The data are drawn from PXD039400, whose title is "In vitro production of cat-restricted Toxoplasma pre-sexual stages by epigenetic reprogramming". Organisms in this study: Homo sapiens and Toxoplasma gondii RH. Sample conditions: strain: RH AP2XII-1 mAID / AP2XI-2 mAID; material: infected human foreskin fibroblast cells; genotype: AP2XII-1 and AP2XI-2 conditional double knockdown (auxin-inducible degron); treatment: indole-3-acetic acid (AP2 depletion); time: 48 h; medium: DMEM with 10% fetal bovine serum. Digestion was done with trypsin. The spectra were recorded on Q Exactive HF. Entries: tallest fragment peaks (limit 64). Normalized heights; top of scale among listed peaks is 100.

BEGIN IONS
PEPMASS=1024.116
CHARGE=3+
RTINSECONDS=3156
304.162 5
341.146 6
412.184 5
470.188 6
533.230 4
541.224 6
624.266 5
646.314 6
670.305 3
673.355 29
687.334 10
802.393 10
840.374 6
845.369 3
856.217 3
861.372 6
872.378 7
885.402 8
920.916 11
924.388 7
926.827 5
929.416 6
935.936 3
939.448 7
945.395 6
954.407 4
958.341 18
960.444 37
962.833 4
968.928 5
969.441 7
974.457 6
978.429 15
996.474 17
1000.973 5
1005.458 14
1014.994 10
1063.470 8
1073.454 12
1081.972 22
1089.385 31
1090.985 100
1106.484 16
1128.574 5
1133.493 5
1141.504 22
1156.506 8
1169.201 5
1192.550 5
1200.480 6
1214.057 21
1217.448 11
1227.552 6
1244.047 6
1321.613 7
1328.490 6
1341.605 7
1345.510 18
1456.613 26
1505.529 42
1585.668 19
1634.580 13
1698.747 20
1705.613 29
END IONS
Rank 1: ETEQATETPQDAALEDNAC(+57.02)GHEPEATQK (0.99)
Explained intensity: 46%; Organism: Toxoplasma gondii; Neutral mass: 3069.326 Da; Order taken from the database: E1-E7, P9-Q10, P23-K28
Peak identities: {"673.36": "y6", "802.39": "y7", "939.45": "y8", "996.47": "y9", "1156.51": "y10", "1227.55": "y11", "1341.61": "y12", "1456.61": "y13", "1585.67": "y14", "1698.75": "y15", "885.40": "y16^2", "920.92": "y17^2", "978.43": "y18^2", "1090.99": "y20^2", "1141.50": "y21^2", "969.44": "y18-18^2", "1081.97": "y20-18^2", "470.19": "b4-18", "541.22": "b5-18", "872.38": "b8-18", "341.15": "internal PQD", "412.18": "internal PQDA"}